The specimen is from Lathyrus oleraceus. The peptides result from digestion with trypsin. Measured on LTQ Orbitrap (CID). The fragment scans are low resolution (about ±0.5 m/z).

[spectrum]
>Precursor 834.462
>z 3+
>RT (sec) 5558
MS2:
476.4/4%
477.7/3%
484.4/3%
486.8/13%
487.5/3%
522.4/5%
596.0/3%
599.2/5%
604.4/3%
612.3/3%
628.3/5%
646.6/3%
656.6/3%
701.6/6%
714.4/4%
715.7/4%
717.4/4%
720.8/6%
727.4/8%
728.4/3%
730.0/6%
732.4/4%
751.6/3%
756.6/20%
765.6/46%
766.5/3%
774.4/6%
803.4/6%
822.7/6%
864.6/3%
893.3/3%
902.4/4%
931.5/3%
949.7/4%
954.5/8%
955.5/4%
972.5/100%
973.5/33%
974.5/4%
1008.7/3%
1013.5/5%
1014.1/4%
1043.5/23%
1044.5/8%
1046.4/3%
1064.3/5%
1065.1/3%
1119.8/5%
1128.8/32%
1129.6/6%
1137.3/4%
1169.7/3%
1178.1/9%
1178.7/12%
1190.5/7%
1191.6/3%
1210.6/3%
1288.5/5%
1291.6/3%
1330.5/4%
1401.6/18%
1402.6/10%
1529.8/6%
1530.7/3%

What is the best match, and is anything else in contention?
VETGVIKPGMVVTFAPTGLQTEVK (prob. 0.99)

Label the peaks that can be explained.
{"y4": 476.4, "y5": 604.4, "y6": 717.4, "y7": 774.4, "y9": 972.5, "y9++": 486.8, "y10": 1043.5, "y11": 1190.5, "y12": 1291.6, "y19++": 1008.7, "y22++": 1137.3, "b6": 599.2, "b7": 727.4, "b12": 1210.6, "b14++": 730.0, "b15": 1529.8, "b15++": 765.6, "b19++": 949.7, "b20++": 1013.5, "b21++": 1064.3, "b22++": 1128.8, "b23++": 1178.1, "y9-H2O": 954.5, "b15-H2O++": 756.6, "b7 M+1": 728.4, "y9 M+1": 973.5, "y10 M+1": 1044.5, "y11 M+1": 1191.6, "b15 M+1": 1530.7}

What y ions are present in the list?
y4, y5, y6, y7, y9, y10, y11, y12, y19 and y22.

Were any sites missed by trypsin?
It has none.